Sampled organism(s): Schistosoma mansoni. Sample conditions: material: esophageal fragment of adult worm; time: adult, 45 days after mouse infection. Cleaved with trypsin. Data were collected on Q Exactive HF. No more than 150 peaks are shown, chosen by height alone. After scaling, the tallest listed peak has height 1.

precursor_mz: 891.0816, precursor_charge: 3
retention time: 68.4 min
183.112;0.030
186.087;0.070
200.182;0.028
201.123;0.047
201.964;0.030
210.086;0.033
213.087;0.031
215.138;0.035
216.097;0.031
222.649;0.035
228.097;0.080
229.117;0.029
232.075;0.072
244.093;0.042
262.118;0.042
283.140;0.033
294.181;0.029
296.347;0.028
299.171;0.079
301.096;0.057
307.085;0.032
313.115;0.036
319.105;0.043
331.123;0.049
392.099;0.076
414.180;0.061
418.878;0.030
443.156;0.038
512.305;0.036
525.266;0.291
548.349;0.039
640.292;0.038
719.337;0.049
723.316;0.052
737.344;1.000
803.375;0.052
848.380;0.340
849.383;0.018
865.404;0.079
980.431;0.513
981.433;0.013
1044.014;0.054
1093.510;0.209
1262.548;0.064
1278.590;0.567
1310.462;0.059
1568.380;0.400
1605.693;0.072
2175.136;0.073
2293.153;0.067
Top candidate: AC[+57.0215]SIAQTAFNESIGQLDQPDSGSFK (good)
Mods: carbamidomethylation on C2
Elemental formula: C113H175N31O42S
Monoisotopic mass: 2670.2232 Da
Mass error: -0.1 ppm
Cleavages seen: 11 of 24
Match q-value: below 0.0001
From protein: 14-3-3 protein, putative (G4LWW0)
Protein positions: 198-222
Species: Schistosoma mansoni
Observed mass: 2670.223 Da
Annotated peaks: int. SI-H2O (183.112), int. GQ (186.087), int. SI (201.123), int. PD (213.087), int. NE-CO (216.097), int. LD (229.117), b2 (232.075), int. NE (244.093), int. FN (262.118), y2 (294.181), int. IGQ (299.171), b3-H2O (301.096), int. NES-H2O (313.115), b3 (319.105), int. NES (331.123), b4-H2O (414.180), y5 (525.266), y6 (640.292), y7-H2O (719.337), y7 (737.344), b8 (803.375), y8-NH3 (848.380), y8-NH3 M+1 (849.383), y8 (865.404), y9 (980.431), y9 M+1 (981.433), y10 (1093.510), b12-H2O (1262.548), y12 (1278.590)